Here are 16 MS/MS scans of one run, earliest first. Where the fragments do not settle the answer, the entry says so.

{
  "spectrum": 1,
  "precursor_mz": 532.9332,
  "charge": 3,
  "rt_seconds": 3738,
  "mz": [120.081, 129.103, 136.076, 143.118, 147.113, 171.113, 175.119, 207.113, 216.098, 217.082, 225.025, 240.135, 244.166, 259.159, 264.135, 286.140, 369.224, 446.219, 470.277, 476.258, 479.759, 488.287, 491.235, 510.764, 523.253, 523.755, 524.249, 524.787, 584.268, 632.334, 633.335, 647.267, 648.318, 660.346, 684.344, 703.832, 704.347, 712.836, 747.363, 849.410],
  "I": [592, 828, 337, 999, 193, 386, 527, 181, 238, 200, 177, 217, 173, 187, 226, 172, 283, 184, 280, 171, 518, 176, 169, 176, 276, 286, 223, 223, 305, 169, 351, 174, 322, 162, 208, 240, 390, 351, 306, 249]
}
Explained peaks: y1 +R = 175.119; y4^2 +DKV = 259.159; y5 +D = 632.334; y6 +D = 747.363; y8^2 +SF = 491.235; y10^2 +AN(+0.98) = 584.268; y11^2 +K = 648.318; y12^2 +E = 712.836; b2 +AV = 171.113; y12-18^2 = 703.832; a2 = 143.118; imm F = 120.081; y5 isotope = 633.335
Rank 1: AVEKAN(+0.98)SFDDDKVR with an M+2 precursor (prob. 75%)
Precursor neutral mass: 1595.778 Da (M+2 peak)

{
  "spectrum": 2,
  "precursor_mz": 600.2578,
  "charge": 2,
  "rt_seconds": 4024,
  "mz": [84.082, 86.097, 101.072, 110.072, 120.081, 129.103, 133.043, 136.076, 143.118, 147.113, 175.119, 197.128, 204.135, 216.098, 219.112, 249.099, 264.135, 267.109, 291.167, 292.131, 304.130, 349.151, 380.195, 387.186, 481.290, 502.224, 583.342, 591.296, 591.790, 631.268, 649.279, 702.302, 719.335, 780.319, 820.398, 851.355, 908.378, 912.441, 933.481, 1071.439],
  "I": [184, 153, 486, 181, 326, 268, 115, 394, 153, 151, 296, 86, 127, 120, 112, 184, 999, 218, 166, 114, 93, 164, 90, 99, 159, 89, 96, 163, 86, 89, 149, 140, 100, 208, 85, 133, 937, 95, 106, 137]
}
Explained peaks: y1 +R = 175.119; y5 = 649.279; y6 +M = 780.319; y7 +A = 851.355; y8 +G = 908.378; y9 +Y = 1071.439; b2 +(+57.02)-AY = 292.131; b3 +G = 349.151; y4-18 = 502.224; y5-18 = 631.268; a1 = 101.072; a2 = 264.135; imm Y = 136.076
Rank 1: (+57.02)-AYGAMEESER (prob. 85%)
Formula: C48H74N14O20S; Share of listed intensity explained: 52%; Precursor neutral mass: 1198.501 Da

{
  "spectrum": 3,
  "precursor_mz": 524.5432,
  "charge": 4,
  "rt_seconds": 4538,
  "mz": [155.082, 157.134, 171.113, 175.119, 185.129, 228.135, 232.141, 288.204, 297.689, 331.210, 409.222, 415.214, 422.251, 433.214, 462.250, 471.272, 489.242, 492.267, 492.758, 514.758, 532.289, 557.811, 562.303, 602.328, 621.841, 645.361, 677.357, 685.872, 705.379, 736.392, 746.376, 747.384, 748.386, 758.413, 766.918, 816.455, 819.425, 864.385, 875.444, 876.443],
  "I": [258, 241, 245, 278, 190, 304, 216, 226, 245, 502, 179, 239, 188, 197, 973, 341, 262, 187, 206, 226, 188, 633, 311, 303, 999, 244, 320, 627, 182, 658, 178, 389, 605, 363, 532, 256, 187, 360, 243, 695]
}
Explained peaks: y1 +R = 175.119; y2 +G = 232.141; y3 +V = 331.210; y4 +M = 462.250; y7 +SGV = 705.379; y11^2 = 557.811; y12^2 +Q = 621.841; y13^2 +Q = 685.872; y14^2 +T = 736.392; b4 = 422.251; b12^2 = 645.361; b15^2 +VSG = 766.918; b16^2 +V = 816.455; y13-17^2 = 677.357; b15-17^2 = 758.413
Rank 1: KVGHSLTQQGRPVSGVMVGR with an M+2 precursor (prob. 99%)
Formula: C88H153N31O26S; Share of listed intensity explained: 50%; Precursor neutral mass: 2094.144 Da (M+2 peak)

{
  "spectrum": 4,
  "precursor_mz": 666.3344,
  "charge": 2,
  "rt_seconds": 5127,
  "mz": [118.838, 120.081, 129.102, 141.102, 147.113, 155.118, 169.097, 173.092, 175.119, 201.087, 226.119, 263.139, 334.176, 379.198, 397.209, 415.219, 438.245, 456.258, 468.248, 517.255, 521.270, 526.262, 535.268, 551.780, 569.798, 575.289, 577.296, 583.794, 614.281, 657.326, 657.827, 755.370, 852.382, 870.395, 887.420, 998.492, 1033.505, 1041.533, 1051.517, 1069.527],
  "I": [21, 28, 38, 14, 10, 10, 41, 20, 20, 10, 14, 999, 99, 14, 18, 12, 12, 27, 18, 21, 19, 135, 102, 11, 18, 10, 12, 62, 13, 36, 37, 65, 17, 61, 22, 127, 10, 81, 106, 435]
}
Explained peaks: y2 +PF = 263.139; y3 +A = 334.176; y5 +DK = 577.296; b2 +EA = 201.087; b4 +VR = 456.258; b7 +PSD = 755.370; b8 +D = 870.395; b9 +K = 998.492; b10 +A = 1069.527; b10^2 = 535.268; b11^2 +P = 583.794; b4-18 = 438.245; b8-18 = 852.382; b10-18 = 1051.517; b10-18^2 = 526.262; a2 = 173.092; a10 = 1041.533; parent-18^2 = 657.326; parent-17^2 = 657.827; AP-28 internal = 141.102; AP internal = 169.097; PSDDKA internal = 614.281; imm F = 120.081
Rank 1: EAVRPSDDKAPF (prob. 99%)
Formula: C58H90N16O20; Share of listed intensity explained: 90%; Precursor neutral mass: 1330.654 Da

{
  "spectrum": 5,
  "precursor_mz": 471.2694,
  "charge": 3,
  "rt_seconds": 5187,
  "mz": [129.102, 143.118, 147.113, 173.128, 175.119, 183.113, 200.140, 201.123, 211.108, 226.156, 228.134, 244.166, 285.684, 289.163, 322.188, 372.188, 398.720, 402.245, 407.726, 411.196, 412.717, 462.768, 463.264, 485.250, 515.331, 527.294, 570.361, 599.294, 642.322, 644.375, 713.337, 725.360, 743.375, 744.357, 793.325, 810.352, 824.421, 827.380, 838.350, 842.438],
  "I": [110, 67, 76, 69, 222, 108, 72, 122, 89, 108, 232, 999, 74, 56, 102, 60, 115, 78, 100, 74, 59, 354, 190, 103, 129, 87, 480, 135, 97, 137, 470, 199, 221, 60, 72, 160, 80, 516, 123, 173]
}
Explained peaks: y1 +K = 147.113; y2 +P = 244.166; y6 = 570.361; y6^2 = 285.684; b5 = 527.294; b6 +D = 642.322; b7 +T = 743.375; b7^2 = 372.188; b8 +V = 842.438; y1-18 = 129.102; y2-18 = 226.156; b4-17 = 411.196; b7-18 = 725.360; b8-18 = 824.421; b8-18^2 = 412.717; VGA internal = 228.134
Rank 1: (+57.02)-GGQKVDTVVGAVPK (prob. 25%); or GGQK(+57.02)VDTVVGAVPK (prob. 10%)
Precursor neutral mass: 1410.786 Da

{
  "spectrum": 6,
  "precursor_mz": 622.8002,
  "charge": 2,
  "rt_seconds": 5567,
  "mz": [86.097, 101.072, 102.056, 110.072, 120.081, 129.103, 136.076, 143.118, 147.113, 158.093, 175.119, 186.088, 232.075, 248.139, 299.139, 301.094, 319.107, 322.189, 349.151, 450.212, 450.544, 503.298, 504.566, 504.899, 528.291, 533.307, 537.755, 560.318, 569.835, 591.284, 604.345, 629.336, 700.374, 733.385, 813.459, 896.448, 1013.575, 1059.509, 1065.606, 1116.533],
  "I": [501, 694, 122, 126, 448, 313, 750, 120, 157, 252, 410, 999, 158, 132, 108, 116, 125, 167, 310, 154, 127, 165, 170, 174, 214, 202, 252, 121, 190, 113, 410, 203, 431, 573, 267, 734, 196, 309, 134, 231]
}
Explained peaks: y1 +R = 175.119; y5 = 503.298; y6 +T = 604.345; y7 +E = 733.385; y8 +Y = 896.448; y9 +Y = 1059.509; y10 +G = 1116.533; b2 +(+57.02)-AG = 186.088; b3 +Y = 349.151; a1 = 101.072; a2 = 158.093; imm L/I = 86.097; imm E = 102.056; imm Y = 136.076
Rank 1: (+57.02)-AGYYETSGALR (prob. 85%)
Formula: C54H81N15O19; Share of listed intensity explained: 57%; Precursor neutral mass: 1243.586 Da

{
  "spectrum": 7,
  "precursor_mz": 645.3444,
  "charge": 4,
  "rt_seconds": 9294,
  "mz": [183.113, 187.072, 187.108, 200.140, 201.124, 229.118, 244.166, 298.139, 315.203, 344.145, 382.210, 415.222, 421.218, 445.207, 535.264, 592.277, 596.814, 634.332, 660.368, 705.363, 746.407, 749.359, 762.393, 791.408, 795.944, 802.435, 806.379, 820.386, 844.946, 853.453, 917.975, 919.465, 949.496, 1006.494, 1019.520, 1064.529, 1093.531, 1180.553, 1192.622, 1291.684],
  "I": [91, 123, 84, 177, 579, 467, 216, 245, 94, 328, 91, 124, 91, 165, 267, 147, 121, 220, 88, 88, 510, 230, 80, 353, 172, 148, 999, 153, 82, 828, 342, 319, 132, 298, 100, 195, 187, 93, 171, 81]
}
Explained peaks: y2 +PK = 244.166; y3 +A = 315.203; y8 = 802.435; y9 +F = 949.496; y10 +D = 1064.529; y11 +K = 1192.622; y11^2 = 596.814; y12 +V = 1291.684; y14^2 +TV = 746.407; y15^2 +V = 795.944; y16^2 +D = 853.453; y17^2 +E = 917.975; y16-17^2 = 844.946; EAP internal = 298.139; VED internal = 344.145; DVTV internal = 415.222
Rank 1: TALMARVEDVTVVKDFGTSLEAPK with an M+1 precursor (prob. 90%)
Formula: C113H189N29O37S; Share of listed intensity explained: 41%; Precursor neutral mass: 2577.348 Da (M+1 peak)

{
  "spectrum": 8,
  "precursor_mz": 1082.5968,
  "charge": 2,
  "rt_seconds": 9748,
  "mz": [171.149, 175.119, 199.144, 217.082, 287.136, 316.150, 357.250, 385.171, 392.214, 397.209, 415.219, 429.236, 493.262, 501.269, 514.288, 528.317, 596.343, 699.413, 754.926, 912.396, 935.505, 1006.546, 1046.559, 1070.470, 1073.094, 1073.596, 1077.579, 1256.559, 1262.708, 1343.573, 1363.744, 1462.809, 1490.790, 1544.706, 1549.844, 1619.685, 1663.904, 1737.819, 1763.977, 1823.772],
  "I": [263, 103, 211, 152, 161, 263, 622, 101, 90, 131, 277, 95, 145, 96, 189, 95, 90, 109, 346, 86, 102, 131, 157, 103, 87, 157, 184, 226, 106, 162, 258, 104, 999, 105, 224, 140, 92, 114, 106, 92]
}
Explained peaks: y4 = 392.214; y5 +T = 493.262; y9 = 935.505; y10 +A = 1006.546; y11 +A = 1077.579; y16 = 1663.904; b3 +TAN = 287.136; b5 +IT = 501.269; b6-18 = 596.343
Rank 1: TANITLSVTK(+58.01)AASLEITSTGK (prob. 35%)
Precursor neutral mass: 2163.179 Da

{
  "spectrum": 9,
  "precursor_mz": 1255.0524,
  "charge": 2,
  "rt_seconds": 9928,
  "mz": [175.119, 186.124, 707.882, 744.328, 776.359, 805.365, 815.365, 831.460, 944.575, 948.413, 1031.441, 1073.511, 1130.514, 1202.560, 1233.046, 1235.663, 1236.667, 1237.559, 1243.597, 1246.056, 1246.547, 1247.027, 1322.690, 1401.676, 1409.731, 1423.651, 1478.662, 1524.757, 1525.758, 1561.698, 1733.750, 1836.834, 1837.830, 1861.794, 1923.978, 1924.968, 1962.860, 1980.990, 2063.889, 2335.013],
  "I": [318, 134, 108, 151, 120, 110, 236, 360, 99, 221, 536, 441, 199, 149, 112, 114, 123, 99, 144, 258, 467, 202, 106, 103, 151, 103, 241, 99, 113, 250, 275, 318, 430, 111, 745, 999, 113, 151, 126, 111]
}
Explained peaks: y1 +R = 175.119; y6 = 744.328; y7 +A = 815.365; y9 +SE = 1031.441; y10 +V = 1130.514; y11 +L = 1243.597; y13 +SA = 1401.676; y14 +C(+57.02) = 1561.698; y16 +GD = 1733.750; y17 +Q = 1861.794; y18 +T = 1962.860; y19 +T = 2063.889; b6 = 776.359; b8 +GD = 948.413; b13 = 1478.662; b21 = 2335.013; parent-18^2 = 1246.056; parent-17^2 = 1246.547
Rank 1: K(+57.02)METTQGDC(+57.02)SALVSEAGSYFDR (prob. 55%); or (+57.02)-KMETTQGDC(+57.02)SALVSEAGSYFDR (prob. 30%)
Precursor neutral mass: 2508.090 Da

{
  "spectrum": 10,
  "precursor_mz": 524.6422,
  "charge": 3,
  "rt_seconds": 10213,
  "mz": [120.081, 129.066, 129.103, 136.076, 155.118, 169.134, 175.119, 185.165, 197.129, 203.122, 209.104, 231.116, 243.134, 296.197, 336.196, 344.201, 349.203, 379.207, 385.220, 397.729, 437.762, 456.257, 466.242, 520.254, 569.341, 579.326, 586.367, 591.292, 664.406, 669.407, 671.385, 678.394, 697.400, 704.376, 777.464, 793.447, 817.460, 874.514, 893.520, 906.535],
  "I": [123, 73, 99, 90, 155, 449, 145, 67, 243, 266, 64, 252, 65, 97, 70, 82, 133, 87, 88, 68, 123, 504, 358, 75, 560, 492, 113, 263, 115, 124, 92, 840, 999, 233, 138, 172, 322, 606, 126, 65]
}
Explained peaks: y1 +R = 175.119; y3 +FG = 379.207; y4 +S = 466.242; y5 +I = 579.326; y6 +V = 678.394; y7 +V = 777.464; y8 +P = 874.514; y8^2 = 437.762; b3 +RLD = 385.220; b4 +A = 456.257; b5 +L = 569.341; b6 +Q = 697.400; b6^2 = 349.203; b7^2 +P = 397.729; b8 +V = 893.520; a6 = 669.407; PV-28 internal = 169.134; PV internal = 197.129; PVV internal = 296.197; imm F = 120.081
Rank 1: RLDALQPVVISFGR with an M+1 precursor (prob. 99%)
Formula: C71H119N21O19; Share of listed intensity explained: 70%; Precursor neutral mass: 1570.905 Da (M+1 peak)

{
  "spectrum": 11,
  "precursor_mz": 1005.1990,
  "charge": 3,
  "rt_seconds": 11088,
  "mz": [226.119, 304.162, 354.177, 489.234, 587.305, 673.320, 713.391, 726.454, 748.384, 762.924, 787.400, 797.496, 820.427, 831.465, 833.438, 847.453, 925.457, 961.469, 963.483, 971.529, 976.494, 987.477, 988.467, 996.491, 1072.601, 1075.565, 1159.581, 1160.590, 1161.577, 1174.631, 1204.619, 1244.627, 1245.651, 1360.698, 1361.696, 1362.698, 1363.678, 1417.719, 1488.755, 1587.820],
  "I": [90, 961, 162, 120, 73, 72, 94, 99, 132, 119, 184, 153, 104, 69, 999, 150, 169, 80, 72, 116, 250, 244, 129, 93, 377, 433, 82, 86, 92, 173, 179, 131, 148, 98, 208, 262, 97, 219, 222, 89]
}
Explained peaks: y7 = 748.384; y8 +V = 847.453; y9 +E = 976.494; y10 +V = 1075.565; y11 +V = 1174.631; y13 +DA = 1360.698; y14 +G = 1417.719; y15 +A = 1488.755; y16 +V = 1587.820; b6 = 726.454; b7 +A = 797.496; b10 +SST = 1072.601; b13^2 +PQQ = 713.391; b14^2 +V = 762.924; PQQ internal = 354.177; y13 isotope = 1361.696; y13 2nd isotope = 1362.698
Rank 1: RLETLLASSTPQQVAGDAVVEVNTTDGIK with an M+1 precursor (prob. 90%)
Formula: C128H218N36O47; Share of listed intensity explained: 42%; Precursor neutral mass: 3012.575 Da (M+1 peak)

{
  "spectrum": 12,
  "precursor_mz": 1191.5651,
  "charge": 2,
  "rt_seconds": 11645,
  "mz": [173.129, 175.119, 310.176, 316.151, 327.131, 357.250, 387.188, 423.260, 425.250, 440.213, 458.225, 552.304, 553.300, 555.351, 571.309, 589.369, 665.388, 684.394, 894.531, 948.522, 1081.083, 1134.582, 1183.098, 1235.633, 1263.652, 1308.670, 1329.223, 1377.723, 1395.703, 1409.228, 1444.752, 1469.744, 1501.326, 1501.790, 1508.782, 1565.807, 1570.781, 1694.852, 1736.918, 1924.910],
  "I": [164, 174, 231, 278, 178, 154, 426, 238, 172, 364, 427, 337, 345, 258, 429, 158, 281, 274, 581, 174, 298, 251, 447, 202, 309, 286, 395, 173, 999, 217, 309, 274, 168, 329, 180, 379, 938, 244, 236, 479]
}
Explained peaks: y2 +YK = 310.176; y3 +L = 423.260; y4 +E = 552.304; y5 +L = 665.388; y11 = 1308.670; y12 +S = 1395.703; y13 +I = 1508.782; y14 +G = 1565.807; y15 +E = 1694.852; y17 +N(+0.98)D = 1924.910; b3 +SID = 316.151; b4 +A = 387.188; b5 +A = 458.225; b5-18 = 440.213; a2 = 173.129
Rank 1: SIDAAN(+0.98)DEGISSEDQALLELYK (prob. 95%)
Formula: C101H160N24O42; Share of listed intensity explained: 42%; Precursor neutral mass: 2381.116 Da

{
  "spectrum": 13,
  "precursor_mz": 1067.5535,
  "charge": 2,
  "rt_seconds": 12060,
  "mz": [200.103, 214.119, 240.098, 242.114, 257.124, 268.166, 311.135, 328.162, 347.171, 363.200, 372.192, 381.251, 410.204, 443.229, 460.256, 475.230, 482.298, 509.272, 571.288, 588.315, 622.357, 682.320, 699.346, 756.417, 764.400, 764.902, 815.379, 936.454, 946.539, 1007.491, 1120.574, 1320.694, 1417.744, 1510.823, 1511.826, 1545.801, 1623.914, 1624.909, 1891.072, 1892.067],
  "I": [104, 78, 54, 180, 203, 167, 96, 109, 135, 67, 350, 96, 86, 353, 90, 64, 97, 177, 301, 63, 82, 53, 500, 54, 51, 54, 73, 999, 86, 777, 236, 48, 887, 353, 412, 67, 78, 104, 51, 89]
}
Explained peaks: y7 = 815.379
Rank 1: DLLDGHQAELLLPAGWNDR with an M+1 precursor (prob. 60%)
Precursor neutral mass: 2133.092 Da (M+1 peak)

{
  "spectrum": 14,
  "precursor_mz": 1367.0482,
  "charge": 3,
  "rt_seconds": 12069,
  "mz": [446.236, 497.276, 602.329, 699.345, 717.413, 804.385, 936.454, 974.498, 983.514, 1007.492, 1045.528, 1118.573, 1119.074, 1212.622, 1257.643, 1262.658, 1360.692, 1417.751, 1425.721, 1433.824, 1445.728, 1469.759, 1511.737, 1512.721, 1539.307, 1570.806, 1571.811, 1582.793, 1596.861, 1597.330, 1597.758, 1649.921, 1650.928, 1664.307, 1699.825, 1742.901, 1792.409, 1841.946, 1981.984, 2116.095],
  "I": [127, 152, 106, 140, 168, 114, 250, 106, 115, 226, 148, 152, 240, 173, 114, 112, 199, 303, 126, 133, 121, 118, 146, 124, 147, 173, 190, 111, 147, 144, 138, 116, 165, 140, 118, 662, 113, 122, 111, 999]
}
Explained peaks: y5 = 602.329; y7 +SD = 804.385; y9 +GI = 974.498; y10 +A = 1045.528; y14 = 1445.728; y15 +H = 1582.793; y27^2 = 1417.751; y29^2 +DK = 1539.307; y32^2 +YEN(+0.98) = 1742.901; y33^2 +V = 1792.409; y34^2 +V = 1841.946; y6-18 = 699.345; b5-18 = 497.276; parent-18^3 = 1360.692
Rank 1: TQVSVVYEN(+0.98)DKPVAIDTILISTQHTAEVAGISDEQGIR with an M+1 precursor (prob. 85%)
Formula: C177H289N47O64; Share of listed intensity explained: 35%; Precursor neutral mass: 4098.123 Da (M+1 peak)

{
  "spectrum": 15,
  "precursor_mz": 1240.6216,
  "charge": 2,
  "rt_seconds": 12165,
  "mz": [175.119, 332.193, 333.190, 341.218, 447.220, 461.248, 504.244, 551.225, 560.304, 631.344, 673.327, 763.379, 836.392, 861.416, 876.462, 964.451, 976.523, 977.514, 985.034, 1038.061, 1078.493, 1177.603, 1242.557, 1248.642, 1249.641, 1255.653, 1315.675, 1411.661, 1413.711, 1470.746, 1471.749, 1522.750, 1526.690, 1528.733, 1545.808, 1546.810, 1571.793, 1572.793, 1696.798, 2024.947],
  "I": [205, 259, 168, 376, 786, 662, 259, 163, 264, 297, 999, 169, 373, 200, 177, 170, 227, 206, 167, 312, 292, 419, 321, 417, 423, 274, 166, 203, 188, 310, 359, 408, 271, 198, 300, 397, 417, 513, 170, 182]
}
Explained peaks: y1 +R = 175.119; y10 = 1177.603; y11 +A = 1248.642; y14 +PTV = 1545.808; y11 isotope = 1249.641; y14 isotope = 1546.810
Rank 1: ELLSDSSSNPTVAPQLMVAFSER with an M+2 precursor (prob. 60%)
Precursor neutral mass: 2479.229 Da (M+2 peak)

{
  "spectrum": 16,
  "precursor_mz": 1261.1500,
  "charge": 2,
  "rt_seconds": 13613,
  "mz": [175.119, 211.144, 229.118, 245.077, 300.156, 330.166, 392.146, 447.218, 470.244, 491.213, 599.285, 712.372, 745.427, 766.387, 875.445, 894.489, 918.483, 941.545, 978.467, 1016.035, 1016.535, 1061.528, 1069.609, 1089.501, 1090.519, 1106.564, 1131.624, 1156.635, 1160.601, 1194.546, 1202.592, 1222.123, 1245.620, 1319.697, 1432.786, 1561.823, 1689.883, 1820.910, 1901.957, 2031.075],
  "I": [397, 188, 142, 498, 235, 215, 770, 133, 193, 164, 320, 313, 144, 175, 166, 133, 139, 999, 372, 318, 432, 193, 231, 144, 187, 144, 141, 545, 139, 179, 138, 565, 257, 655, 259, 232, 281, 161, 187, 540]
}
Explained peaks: y1 +R = 175.119; y6 = 745.427; y8 +PV = 941.545; y9 +Q = 1069.609; y10 +S = 1156.635; y11 +Y = 1319.697; y12 +I = 1432.786; y13 +E = 1561.823; y14 +Q = 1689.883; y15 +M = 1820.910; y17 +PL = 2031.075; y17^2 = 1016.035; b2 +DE = 245.077; b3 +F = 392.146; b4 +V = 491.213; b9 = 1089.501; b10 +I = 1202.592; PL internal = 211.144; ESL internal = 330.166; PLMQ internal = 470.244; PLMQE internal = 599.285; PLMQEI internal = 712.372; y17^2 isotope = 1016.535
Rank 1: DEFVPLMQEIYSQPVQESLIR (prob. 90%)
Formula: C113H177N27O36S; Share of listed intensity explained: 70%; Precursor neutral mass: 2520.285 Da

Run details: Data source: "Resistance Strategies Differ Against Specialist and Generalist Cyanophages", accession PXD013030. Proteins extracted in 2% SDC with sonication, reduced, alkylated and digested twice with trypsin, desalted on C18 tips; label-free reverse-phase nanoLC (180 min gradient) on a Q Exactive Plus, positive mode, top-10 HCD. The sample: organism: Synechococcus; treatment: cyanophage infection. Digestion was done with trypsin. The fragments were produced by HCD.